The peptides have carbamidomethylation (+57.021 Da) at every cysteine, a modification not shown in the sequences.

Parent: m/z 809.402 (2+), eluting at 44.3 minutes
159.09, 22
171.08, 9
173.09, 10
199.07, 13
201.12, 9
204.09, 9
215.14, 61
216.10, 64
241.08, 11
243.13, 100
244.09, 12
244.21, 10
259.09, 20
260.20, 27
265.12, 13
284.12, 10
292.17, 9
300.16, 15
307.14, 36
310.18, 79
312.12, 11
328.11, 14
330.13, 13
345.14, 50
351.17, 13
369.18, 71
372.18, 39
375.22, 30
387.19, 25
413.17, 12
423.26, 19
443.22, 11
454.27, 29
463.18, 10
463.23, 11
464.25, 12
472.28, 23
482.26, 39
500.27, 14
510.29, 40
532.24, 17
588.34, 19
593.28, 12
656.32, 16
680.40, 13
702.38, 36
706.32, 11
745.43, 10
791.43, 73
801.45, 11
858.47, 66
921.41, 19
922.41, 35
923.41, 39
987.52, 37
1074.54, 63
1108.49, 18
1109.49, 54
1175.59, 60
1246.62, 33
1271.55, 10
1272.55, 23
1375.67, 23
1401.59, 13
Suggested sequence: IEEATSEGVNNVDIK (prob. 99%)
Chemical formula: C67H112N18O28
Monoisotopic mass: 1616.7893 Da
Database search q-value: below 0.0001
Taxon: Entamoeba histolytica
Measured neutral mass: 1616.789 Da
Order not fixed by the main ion series: I1-E2, N11-V12, I14-K15
Annotated peaks: 215.14 [a2+] | 243.13 [b2+] | 260.20 [y2+] | 312.12 [int(EEA-H2O)] | 330.13 [int(EEA)] | 372.18 [b3+] | 375.22 [y3+] | 443.22 [b4+] | 588.34 [y5+] | 702.38 [y6+] | 801.45 [y7+] | 858.47 [y8+] | 987.52 [y9+] | 1074.54 [y10+] | 1175.59 [y11+] | 1246.62 [y12+] | 1375.67 [y13+]
Likely also present: TNEYWSQNEGVCK (2+, m/z 807.84): 216.10 [b2+] | 307.14 [y2+] | 345.14 [b3+] | 463.23 [y4+] | 706.32 [y6+] | 921.41 [y8+]

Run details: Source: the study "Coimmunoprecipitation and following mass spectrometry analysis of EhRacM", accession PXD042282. The sample comes from Entamoeba histolytica HM-1:IMSS. The sample: strain: HM-1:IMSS; material: trophozoites; genotype: HA-EhRacM overexpression; treatment: DSP crosslinking; medium: BIS medium; extract: anti-HA co-immunoprecipitation eluate. The proteins were cleaved with trypsin. Mass spectrometer: Orbitrap Fusion Lumos.